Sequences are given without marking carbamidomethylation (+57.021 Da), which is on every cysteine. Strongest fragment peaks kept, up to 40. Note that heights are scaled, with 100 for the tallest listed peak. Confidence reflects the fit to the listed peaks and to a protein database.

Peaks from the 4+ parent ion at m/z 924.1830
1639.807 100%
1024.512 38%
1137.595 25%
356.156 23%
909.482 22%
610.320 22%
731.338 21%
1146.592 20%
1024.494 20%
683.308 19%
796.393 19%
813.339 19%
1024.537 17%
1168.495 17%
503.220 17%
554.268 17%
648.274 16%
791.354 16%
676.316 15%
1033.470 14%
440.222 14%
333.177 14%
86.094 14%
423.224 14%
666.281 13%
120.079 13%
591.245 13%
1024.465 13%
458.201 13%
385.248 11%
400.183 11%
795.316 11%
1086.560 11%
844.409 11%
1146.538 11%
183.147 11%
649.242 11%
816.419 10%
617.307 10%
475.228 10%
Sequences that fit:
  QTTDYGFGQSTCVGIGGDPIPGSNFIDILEMFEK | very likely, 90%
Calculated mass: 3692.7015 Da
Precursor error: +0.4 ppm
Protein match: Succinate--CoA ligase [ADP-forming] subunit alpha (sucD, P0AGF1)
Residues: 164-197
Fragment ions: immonium L/I 86.094, immonium F 120.079, PGSN internal 356.156, y3 423.224, y4 554.268, b5-H2O 591.245, b6-H2O 648.274, b6-NH3 649.242, b6 666.281, y5 683.308, b7-H2O 795.316, y6 796.393, b7 813.339, y7 909.482, y8 1024.494, y9 1137.595, b11-H2O 1168.495, y14 1639.807

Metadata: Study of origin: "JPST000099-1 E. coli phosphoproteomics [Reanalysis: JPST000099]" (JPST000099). The sample was obtained from Escherichia coli. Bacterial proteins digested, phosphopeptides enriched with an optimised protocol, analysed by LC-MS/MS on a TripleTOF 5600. Protein cleavage by trypsin. The instrument used was TripleTOF 5600.